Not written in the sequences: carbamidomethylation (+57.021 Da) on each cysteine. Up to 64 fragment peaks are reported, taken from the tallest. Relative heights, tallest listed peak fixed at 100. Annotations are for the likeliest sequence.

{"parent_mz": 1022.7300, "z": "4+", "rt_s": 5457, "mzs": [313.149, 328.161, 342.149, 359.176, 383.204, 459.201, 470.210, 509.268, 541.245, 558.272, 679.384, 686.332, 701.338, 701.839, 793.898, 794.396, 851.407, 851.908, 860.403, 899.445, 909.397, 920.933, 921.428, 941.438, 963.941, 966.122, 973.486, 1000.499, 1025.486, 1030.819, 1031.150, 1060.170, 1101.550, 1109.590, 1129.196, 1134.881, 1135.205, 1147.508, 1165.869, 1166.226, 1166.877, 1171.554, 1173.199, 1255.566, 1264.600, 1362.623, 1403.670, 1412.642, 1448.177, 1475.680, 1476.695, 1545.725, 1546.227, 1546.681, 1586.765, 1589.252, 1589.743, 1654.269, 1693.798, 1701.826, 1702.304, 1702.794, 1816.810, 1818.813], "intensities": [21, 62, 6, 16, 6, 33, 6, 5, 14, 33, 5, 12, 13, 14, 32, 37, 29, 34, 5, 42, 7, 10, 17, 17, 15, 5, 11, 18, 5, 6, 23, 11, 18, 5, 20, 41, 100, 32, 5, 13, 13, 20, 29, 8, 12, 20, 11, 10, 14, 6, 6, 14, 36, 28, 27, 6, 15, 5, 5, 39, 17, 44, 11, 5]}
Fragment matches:
  313.149 int PQS
  328.161 b3
  359.176 int QMV
  459.201 b4
  541.245 b5-NH3
  558.272 b5
  686.332 b6
  701.338 y10++
  701.839 y10++ M+1
  793.898 y12++
  794.396 y12++ M+1
  851.407 y13++
  851.908 y13++ M+1
  860.403 y6
  973.486 y7
  1030.819 y26+++
  1031.150 y26+++ M+1
  1101.550 y8
  1134.881 y29+++
  1147.508 y18++
  1264.600 y9
  1362.623 y22++
  1403.670 b26-H2O++
  1412.642 b26++
  1545.725 y26++
  1546.227 y26++ M+1
  1586.765 y12
  1589.252 y27++
  1589.743 y27++ M+1
  1701.826 y13
  1816.810 y14
Rank 1: AQQMVQPQSPVAVSQSKPGCYDN[Deamidated]GKHYQINQQWER (fairly confident, 90%)
PTMs: deamidation on N23 | Monoisotopic mass: 4086.9065 Da | Bond coverage: 16 of 34 | Organism: Homo sapiens | Neutral mass: 4086.891 Da | Residues the ladder does not order: A1-Q3, P7-Q8, P10-V13, S14-K17, P18-Y21, G24-K25, N30-R35

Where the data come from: Taxonomy: Homo sapiens. Sample details: material: saphenous vein tissue; clinical group: varicose vein; extract: 4 M guanidine hydrochloride extract. The data were collected using HCD fragmentation.